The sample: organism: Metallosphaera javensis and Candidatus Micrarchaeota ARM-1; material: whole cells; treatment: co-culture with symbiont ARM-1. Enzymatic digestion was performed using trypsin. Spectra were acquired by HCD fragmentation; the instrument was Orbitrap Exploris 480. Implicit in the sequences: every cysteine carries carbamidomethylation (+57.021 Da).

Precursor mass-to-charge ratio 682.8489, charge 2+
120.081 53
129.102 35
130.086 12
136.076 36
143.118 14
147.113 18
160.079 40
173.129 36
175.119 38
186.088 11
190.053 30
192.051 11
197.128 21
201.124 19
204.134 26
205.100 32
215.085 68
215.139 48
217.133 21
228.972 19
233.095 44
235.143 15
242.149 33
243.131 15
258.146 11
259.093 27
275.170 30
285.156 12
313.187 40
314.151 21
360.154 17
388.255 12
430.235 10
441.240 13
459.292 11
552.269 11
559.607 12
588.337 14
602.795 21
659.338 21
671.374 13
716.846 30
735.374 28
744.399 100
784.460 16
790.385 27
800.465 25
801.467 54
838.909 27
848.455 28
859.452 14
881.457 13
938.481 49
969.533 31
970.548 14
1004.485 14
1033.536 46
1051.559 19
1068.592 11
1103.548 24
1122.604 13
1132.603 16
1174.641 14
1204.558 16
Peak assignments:
- y1-H2O, 129.102
- y1-NH3, 130.086
- y1, 147.113
- y2, 204.134
- a2, 205.100
- b2-H2O, 215.085
- b2, 233.095
- int. IAG, 242.149
- y3-NH3, 258.146
- y3, 275.170
- int. VGQ, 285.156
- int. AIAG, 313.187
- b3-H2O, 314.151
- y4, 388.255
- y5, 459.292
- y6, 588.337
- y7-CH4SO, 671.374
- y7, 735.374
- y8-CH4SO, 784.460
- y8, 848.455
- y10-CH4SO, 969.533
- y10, 1033.536
- y11, 1132.603
Potential peptides:
* MTVGQIM[Oxidation]EAIAGK [secure]
Mods: oxidation on M7
Elemental formula: C57H101N15O19S2
Monoisotopic mass: 1363.6840 Da
Error: -0.5 ppm
Intensity explained: 37%
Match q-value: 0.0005
Measured neutral mass: 1363.683 Da